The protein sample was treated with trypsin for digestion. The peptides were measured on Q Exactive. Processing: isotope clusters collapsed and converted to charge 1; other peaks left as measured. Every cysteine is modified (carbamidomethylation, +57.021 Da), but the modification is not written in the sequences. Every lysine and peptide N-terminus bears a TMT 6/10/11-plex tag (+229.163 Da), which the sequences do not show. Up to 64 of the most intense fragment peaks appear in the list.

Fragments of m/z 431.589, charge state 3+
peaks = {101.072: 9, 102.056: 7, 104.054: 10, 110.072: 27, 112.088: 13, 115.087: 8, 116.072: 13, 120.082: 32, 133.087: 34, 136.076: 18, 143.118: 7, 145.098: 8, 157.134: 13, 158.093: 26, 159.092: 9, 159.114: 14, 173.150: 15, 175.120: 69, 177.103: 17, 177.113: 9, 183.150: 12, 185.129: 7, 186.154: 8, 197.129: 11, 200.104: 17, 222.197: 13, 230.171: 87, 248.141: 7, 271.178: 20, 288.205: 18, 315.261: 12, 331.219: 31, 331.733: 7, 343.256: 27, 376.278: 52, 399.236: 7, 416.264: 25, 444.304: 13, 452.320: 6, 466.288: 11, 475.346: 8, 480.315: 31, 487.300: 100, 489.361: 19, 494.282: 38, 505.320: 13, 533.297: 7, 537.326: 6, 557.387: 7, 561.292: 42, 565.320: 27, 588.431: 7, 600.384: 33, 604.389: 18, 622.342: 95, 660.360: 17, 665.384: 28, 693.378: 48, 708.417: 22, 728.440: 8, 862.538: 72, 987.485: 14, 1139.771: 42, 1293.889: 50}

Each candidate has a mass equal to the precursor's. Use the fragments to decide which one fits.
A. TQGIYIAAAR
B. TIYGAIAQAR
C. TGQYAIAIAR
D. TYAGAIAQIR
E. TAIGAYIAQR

D, TYAGAIAQIR. Counting the matched b and y ions gives 2 for A, 3 for B, 2 for C, 11 for D and 3 for E.

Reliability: 0.99
What each peak is:
mz,ion
487.300,y4+
622.342,b4+
230.171,whole tag
175.120,y1+
693.378,b5+
494.282,b2+
600.384,y5+
331.219,b1+
665.384,a5+
565.320,b3+
158.093,y1-NH3+
416.264,y3+
271.178,y2-NH3+
288.205,y2+
136.076,imm Y
200.104,internal-AGA
112.088,imm R-NH3
466.288,a2+
101.072,imm Q
728.440,y7+
399.236,y3-NH3+
537.326,a3+